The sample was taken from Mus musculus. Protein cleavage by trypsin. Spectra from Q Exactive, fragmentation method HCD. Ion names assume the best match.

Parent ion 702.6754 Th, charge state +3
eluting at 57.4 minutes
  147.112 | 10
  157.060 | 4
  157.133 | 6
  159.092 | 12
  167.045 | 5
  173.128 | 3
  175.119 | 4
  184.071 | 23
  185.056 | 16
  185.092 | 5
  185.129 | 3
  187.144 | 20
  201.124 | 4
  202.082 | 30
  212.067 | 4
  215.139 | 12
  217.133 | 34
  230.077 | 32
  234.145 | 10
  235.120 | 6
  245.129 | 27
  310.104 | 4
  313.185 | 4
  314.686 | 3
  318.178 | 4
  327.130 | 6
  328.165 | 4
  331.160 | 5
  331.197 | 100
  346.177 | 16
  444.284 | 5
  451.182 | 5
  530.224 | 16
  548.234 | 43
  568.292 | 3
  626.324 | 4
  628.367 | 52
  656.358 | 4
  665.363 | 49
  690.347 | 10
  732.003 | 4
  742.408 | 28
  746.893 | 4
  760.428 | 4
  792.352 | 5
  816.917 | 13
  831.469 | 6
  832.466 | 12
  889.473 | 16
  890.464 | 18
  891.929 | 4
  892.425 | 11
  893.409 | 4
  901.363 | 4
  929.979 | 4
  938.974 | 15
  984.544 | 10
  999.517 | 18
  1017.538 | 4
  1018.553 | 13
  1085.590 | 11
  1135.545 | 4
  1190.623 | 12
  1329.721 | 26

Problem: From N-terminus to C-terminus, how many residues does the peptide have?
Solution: 18 amino acid residues.

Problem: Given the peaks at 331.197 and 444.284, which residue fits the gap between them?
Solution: The gap is 113.087, which matches leucine or isoleucine (L/I), residue mass 113.084.

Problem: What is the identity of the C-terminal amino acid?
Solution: Lysine (K).

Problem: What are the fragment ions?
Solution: [(147.112, "y1 +K"), (234.145, "y2 +S"), (331.197, "y3 +P"), (444.284, "y4 +L"), (628.367, "y6 +PS"), (314.686, "y6^2"), (742.408, "y7 +N"), (984.544, "y8 +K[GG]"), (1085.590, "y9 +T"), (1329.721, "y11 +PF"), (665.363, "y11^2"), (816.917, "y14^2 +TSD"), (890.464, "y15^2 +F"), (938.974, "y16^2 +P"), (626.324, "y16^3"), (230.077, "b2 +ND"), (327.130, "b3 +P"), (313.185, "y3-H2O"), (656.358, "y11-H2O^2"), (929.979, "y16-H2O^2"), (212.067, "b2-H2O"), (310.104, "b3-NH3"), (202.082, "a2"), (173.128, "int. SL-CO"), (185.092, "int. PS"), (201.124, "int. SL"), (217.133, "int. PF-CO"), (245.129, "int. PF"), (328.165, "int. PFT-H2O"), (346.177, "int. PFT"), (451.182, "int. FTSD"), (548.234, "int. PFTSD")]

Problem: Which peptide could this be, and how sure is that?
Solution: NDPFTSDPFTK[GG]NPSLPSK
Match probability: 0.99